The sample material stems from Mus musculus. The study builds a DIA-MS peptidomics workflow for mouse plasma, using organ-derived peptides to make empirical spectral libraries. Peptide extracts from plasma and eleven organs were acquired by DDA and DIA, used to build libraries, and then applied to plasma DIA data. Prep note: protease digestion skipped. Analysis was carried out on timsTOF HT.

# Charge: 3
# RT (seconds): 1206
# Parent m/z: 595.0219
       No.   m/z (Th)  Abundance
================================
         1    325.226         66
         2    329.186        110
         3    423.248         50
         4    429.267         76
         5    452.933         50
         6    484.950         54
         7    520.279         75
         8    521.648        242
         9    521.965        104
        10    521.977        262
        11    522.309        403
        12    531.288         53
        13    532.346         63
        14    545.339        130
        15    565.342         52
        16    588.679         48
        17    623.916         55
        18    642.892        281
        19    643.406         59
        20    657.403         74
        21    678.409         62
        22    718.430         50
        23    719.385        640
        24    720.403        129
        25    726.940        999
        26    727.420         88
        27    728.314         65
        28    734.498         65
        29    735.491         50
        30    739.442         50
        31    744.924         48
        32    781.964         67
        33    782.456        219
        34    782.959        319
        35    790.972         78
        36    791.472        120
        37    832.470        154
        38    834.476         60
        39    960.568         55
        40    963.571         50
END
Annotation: 718.43 [y12(2+)], 719.39 [b6], 832.47 [b7 +L], 960.57 [b8 +K], 782.96 [b13(2+)]
Best hit: YALQRSLKKIYSILS - 0.90
Matched intensity: 21%; Backbone bonds with an ion: 5 of 14; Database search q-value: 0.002; Stretches of unproven order: Y1-L3, Q4-S6, K9-I13, L14-S15